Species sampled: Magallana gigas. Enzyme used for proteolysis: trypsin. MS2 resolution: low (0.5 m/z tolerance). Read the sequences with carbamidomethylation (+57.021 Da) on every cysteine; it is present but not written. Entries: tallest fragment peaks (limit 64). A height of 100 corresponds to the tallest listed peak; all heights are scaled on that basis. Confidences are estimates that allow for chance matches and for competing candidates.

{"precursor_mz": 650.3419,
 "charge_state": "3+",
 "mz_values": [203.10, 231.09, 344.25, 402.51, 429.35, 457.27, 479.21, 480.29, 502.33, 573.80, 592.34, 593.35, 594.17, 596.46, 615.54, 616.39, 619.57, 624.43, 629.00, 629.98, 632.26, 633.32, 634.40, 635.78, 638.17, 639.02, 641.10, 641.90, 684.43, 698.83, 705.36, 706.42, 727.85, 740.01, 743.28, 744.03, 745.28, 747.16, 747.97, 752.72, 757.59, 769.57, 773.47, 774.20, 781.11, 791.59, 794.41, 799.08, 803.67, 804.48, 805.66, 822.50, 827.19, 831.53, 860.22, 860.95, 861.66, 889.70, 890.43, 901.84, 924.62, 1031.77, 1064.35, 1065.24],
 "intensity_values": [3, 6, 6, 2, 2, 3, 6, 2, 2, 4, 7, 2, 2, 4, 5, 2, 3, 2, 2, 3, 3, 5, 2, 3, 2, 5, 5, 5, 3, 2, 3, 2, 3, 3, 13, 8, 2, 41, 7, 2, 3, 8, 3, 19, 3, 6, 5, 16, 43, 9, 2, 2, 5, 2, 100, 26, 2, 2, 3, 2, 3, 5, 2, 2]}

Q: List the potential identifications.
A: {"TELIWDMEKPFLEAVK": "99%"}

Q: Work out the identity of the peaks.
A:
y14++ 860.22
y13++ or y7 803.67
y12++ 747.16
b12-H2O++ 743.28
b3 344.25
b2 231.09
y10++ 596.46
a2 203.10
b4 457.27
y15++ 924.62

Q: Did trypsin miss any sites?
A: The peptide contains none.

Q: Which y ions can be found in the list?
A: y10, y12, y14 and y15.

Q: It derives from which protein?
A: Globin domain-containing protein (A0A8W8HXH7), residues 147 to 162; it is shared, with other genes numbering 3.

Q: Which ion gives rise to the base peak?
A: Identity of m/z 860.22: y14++ - the last 14 residues (LIWDMEKPFLEAVK), charge 2+.